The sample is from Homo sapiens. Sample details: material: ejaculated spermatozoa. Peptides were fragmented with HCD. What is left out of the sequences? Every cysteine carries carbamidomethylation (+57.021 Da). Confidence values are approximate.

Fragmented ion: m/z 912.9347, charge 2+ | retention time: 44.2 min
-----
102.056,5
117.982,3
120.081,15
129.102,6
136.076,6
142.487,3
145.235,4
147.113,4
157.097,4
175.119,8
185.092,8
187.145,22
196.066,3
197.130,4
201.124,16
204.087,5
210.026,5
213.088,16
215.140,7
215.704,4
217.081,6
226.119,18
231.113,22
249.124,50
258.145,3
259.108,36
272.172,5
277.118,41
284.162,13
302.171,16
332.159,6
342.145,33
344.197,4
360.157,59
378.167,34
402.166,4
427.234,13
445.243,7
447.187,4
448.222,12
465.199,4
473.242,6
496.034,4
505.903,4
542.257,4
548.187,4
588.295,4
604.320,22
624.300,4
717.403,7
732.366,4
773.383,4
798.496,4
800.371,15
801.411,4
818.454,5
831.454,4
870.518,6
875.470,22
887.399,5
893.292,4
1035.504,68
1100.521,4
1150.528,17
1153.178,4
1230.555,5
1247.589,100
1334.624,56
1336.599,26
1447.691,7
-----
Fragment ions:
m/z 448.222: y4
m/z 604.320: y5 +R
m/z 717.403: y6 +I
m/z 818.454: y7 +T
m/z 875.470: y8 +G
m/z 1035.504: y9 +C
m/z 1150.528: y10 +D
m/z 1247.589: y11 +P
m/z 624.300: y11^2+
m/z 1334.624: y12 +S
m/z 1447.691: y13 +I
m/z 277.118: b2 +EF
m/z 378.167: b3 +T
m/z 801.411: y7-NH3
m/z 1230.555: y11-NH3
m/z 259.108: b2-H2O
m/z 360.157: b3-H2O
m/z 473.242: b4-H2O
m/z 102.056: a1
m/z 249.124: a2
m/z 157.097: internal SP-CO
m/z 185.092: internal SP
m/z 187.145: internal TI-CO
m/z 197.130: internal TI-H2O
m/z 201.124: internal IS
m/z 213.088: internal PD
m/z 215.140: internal TI
m/z 226.119: internal PQ
m/z 284.162: internal TIS-H2O
m/z 302.171: internal TIS
m/z 120.081: imm. F
Hits:
* EFTISPDCGTIRPQGF (high, 99%)
Modifications: only the fixed ones
Theoretical neutral mass: 1823.8512 Da
Cleavages seen: 11 of 15
Observed mass: 1823.855 Da
Order not shown by the fragments: E1-F2, P13-F16